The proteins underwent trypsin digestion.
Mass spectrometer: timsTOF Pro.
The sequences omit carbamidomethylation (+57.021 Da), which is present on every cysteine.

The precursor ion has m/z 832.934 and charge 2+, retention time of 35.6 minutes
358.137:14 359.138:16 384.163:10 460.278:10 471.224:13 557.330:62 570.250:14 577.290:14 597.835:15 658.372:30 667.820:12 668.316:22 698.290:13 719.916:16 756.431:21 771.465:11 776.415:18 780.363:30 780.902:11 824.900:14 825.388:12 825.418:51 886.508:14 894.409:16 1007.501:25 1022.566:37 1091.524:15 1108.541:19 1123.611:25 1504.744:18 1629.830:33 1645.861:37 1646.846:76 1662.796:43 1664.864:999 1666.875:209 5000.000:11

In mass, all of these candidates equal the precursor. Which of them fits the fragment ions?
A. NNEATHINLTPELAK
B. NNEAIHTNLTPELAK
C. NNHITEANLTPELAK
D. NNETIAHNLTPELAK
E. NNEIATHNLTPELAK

Answer E: NNEIATHNLTPELAK. Count the b and y ions that match: 10 for A, 11 for B, 9 for C, 11 for D and 14 for E.

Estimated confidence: 0.99
Assignments:
m/z 460.278: y4
m/z 557.330: y5
m/z 658.372: y6
m/z 771.465: y7
m/z 1022.566: y9
m/z 1123.611: y10
m/z 597.835: y11(2+)
m/z 358.137: b3
m/z 471.224: b4
m/z 780.363: b7
m/z 894.409: b8
m/z 1007.501: b9
m/z 1108.541: b10
m/z 667.820: b12(2+)
m/z 1091.524: b10-NH3
m/z 1664.864: prec